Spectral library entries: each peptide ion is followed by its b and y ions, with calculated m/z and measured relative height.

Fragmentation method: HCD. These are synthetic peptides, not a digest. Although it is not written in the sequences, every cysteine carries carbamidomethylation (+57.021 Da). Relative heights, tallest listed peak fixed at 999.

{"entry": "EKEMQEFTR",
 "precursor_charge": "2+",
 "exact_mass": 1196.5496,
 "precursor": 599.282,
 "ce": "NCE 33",
 "peak_list": [[175.119,130,"y1"],[258.145,80,"b2"],[276.167,110,"y2"],[387.187,180,"b3"],[423.235,240,"y3"],[518.228,20,"b4"],[534.761,270,"y8^2+"],[552.278,380,"y4"],[646.286,20,"b5"],[680.336,440,"y5"],[811.377,669,"y6"],[922.398,110,"b7"],[940.419,999,"y7"]]}

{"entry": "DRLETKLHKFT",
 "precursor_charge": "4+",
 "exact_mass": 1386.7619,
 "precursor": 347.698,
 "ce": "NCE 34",
 "peak_list": [[120.066,190,"y1"],[136.571,12,"b2^2+"],[266.648,24,"y4^2+"],[267.134,107,"y2"],[272.135,999,"b2"],[292.176,48,"y7^3+"],[323.190,59,"y5^2+"],[374.552,59,"b9^3+"],[385.219,357,"b3"],[387.237,143,"y6^2+"],[395.229,190,"y3"],[423.575,36,"b10^3+"],[428.748,59,"b7^2+"],[437.761,95,"y7^2+"],[497.277,107,"b8^2+"],[514.262,238,"b4"],[532.288,119,"y4"],[561.325,48,"b9^2+"],[615.310,36,"b5"],[645.372,59,"y5"],[743.405,36,"b6"],[773.467,12,"y6"]]}

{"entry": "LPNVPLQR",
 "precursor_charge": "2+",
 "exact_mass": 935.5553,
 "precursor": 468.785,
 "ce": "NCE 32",
 "peak_list": [[175.119,90,"y1"],[211.144,90,"b2"],[257.161,70,"y4^2+"],[303.178,40,"y2"],[325.187,90,"b3"],[412.243,500,"y7^2+"],[416.262,50,"y3"],[424.255,50,"b4"],[513.314,999,"y4"],[612.383,210,"y5"],[726.426,450,"y6"],[823.478,160,"y7"]]}